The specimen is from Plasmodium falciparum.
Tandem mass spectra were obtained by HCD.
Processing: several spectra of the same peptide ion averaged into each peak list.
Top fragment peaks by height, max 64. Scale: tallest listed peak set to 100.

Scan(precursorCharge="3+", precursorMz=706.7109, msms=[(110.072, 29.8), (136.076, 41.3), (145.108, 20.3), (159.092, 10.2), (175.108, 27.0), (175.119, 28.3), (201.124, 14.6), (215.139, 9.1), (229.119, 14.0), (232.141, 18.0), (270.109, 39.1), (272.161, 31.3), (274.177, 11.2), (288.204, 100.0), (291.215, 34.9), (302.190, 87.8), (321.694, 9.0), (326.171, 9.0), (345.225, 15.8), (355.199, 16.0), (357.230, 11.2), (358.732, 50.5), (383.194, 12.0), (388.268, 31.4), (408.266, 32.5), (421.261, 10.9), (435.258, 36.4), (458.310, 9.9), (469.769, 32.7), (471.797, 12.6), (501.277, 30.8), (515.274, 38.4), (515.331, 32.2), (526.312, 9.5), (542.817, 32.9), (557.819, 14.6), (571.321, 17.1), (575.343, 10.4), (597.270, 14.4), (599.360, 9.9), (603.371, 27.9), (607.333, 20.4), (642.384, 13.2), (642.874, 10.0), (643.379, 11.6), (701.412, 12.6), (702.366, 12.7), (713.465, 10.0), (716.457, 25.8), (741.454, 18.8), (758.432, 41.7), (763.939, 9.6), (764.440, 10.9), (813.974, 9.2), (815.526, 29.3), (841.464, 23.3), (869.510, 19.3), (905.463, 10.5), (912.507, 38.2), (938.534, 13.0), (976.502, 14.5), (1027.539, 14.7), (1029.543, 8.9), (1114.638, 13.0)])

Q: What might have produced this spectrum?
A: [iTRAQ4plex]-RLGNGVQC[Carbamidomethyl]LAM[Oxidation]GWGLLGR (near certain)

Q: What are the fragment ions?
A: y7 = 758.432; b8^2+ = 515.274; y9-64 = 912.507; b7^2+ = 435.258; y5 = 515.331; y1 = 175.119; y8-64 = 841.464; b10^2+ = 607.333; whole tag = 145.108; b7 = 869.510; b6 = 741.454; y2 = 232.141; y3 = 345.225; y9 = 976.502; b5 = 642.384; y6 = 701.412; y8 = 905.463; Imm-W = 159.092; a6 = 713.465; y4 = 458.310; b5^2+ = 321.694; b8 = 1029.543